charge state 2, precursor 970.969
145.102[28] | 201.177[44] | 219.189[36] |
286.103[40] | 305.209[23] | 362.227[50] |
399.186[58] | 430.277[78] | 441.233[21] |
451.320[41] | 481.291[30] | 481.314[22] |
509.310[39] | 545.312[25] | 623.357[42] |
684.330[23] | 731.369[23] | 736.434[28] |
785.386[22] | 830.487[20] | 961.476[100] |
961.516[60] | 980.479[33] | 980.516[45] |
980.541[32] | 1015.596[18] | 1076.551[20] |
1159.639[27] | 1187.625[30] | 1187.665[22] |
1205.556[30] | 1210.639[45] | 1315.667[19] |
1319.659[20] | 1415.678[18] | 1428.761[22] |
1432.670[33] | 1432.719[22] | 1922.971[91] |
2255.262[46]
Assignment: [iTRAQ8plex]-GFNIEDMVGEDVVGR (prob. 0.99)
Modified residues: an iTRAQ 8-plex tag on the N-terminus | Explained intensity: 37% | Bonds covered: 8 of 14 | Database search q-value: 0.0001 | Residues whose order the peaks leave open: E5-D6, M7-V8, G9-E10, V12-R15
Peak assignments: b1 (362.227), y4 (430.277), a2 (481.314), b2 (509.310), y5 (545.312), b3 (623.357), y7 (731.369), b4 (736.434), y9 (961.476), b6 (980.516), y11 (1205.556), y13-17 (1415.678), y13 (1432.670)

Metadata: Sample origin: Arachis hypogaea. Protease: trypsin. Mass spectrometer: TripleTOF 5600.